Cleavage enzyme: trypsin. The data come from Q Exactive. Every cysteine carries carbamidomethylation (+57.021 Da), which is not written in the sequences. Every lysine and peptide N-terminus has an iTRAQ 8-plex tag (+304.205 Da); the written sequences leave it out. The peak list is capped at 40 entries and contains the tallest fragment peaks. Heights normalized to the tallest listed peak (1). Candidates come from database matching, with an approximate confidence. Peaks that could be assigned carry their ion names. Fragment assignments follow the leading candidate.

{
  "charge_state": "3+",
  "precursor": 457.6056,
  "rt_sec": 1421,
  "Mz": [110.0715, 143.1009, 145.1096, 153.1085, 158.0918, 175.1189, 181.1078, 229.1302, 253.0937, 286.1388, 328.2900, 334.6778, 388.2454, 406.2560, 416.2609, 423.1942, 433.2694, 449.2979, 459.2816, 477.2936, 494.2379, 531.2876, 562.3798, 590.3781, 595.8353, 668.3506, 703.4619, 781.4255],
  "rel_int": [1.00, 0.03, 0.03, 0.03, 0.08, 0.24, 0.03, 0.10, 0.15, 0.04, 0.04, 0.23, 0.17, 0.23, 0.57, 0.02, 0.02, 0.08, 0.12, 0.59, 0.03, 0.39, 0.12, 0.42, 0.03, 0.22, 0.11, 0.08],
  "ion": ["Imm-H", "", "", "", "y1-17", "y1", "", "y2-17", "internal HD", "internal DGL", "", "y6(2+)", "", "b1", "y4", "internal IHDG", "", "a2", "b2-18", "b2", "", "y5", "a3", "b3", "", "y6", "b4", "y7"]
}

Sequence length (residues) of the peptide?
Residue count: 10.

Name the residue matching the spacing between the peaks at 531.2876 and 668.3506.
The separation is 137.0630, consistent with histidine (H) at residue mass 137.0589.

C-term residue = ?
Arginine, written R.

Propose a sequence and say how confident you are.
TALIHDGLAR
Match confidence: 99%

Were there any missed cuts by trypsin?
No missed cleavages.

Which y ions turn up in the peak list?
y1, y4, y5, y6 and y7.